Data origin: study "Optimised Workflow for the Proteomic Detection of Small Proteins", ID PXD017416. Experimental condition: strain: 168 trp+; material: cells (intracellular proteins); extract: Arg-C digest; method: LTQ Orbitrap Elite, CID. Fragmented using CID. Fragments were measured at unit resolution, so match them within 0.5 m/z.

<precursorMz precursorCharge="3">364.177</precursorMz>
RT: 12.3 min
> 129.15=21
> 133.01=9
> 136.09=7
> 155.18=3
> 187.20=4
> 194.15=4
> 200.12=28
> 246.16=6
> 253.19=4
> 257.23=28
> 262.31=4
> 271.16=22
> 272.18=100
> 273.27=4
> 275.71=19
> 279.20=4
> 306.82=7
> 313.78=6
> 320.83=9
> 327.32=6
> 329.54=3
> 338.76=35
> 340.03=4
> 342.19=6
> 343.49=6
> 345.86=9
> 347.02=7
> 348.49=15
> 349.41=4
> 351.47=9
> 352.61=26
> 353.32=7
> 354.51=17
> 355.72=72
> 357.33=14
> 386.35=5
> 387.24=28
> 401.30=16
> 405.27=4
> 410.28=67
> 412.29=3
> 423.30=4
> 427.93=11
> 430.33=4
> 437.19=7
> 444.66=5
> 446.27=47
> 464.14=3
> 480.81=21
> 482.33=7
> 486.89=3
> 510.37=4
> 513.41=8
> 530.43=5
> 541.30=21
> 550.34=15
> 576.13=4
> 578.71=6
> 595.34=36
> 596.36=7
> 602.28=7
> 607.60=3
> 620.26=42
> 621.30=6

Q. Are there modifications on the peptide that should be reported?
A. None.

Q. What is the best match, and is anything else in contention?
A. {"AKPDEYDPR": "very high, 99%"}

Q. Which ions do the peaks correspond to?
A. Y immonium = 136.09; b2 = 200.12; b5^2 = 271.16; y2 = 272.18; y4^2 = 275.71; b3-18 = 279.20; b6^2 = 352.61; y3 = 387.24; b7-18^2 = 401.30; b7^2 = 410.28; b4 = 412.29; y7^2 = 446.27; y8^2 = 510.37; b5 = 541.30; y4 = 550.34

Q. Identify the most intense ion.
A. m/z 272.18 is due to y2, that is, the last 2 residues (PR), charge 1+.

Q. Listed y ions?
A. y2, y3, y4, y7 and y8.